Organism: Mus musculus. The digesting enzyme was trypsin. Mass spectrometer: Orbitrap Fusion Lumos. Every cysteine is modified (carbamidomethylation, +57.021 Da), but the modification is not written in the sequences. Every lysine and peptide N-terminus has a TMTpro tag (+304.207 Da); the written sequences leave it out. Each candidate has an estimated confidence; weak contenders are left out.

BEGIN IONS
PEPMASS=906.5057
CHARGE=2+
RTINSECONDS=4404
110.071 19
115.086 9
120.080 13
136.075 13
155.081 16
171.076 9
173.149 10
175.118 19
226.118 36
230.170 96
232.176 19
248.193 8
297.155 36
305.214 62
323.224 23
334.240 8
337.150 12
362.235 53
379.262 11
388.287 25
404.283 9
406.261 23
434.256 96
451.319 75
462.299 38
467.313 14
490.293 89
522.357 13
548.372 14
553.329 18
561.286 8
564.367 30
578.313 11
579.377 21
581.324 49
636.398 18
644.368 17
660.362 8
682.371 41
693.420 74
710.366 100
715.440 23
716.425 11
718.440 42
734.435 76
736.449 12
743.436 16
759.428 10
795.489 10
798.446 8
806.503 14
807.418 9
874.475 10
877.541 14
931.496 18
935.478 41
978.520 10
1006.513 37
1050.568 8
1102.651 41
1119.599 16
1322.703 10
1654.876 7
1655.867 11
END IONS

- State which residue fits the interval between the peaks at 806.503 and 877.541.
  Between the peaks lies a gap of 71.038, matching alanine (A), for which the residue mass is 71.037.

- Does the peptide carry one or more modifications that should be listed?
  The answer is no.

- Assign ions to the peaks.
  451.319  y1 +K
522.357  y2 +A
579.377  y3 +G
636.398  y4 +G
693.420  y5 +G
806.503  y6 +I
877.541  y7 +A
1102.651  y9 +PQ
434.256  b1 +E
581.324  b2 +F
710.366  b3 +E
807.418  b4 +P
935.478  b5 +Q
1006.513  b6 +A
1119.599  b7 +I
406.261  a1
553.329  a2
682.371  a3
978.520  a6
226.118  int. PQ
297.155  int. PQA
120.080  imm(F)
305.214  intact tag

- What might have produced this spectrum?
  EFEPQAIGGGAK
Confidence in the match: 90%
Lower-ranked matches: none

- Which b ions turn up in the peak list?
  b1, b2, b3, b4, b5, b6 and b7.

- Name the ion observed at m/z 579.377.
  The ion y3 gives the peak at m/z 579.377; it corresponds to the last 3 residues (GAK), charge 1+.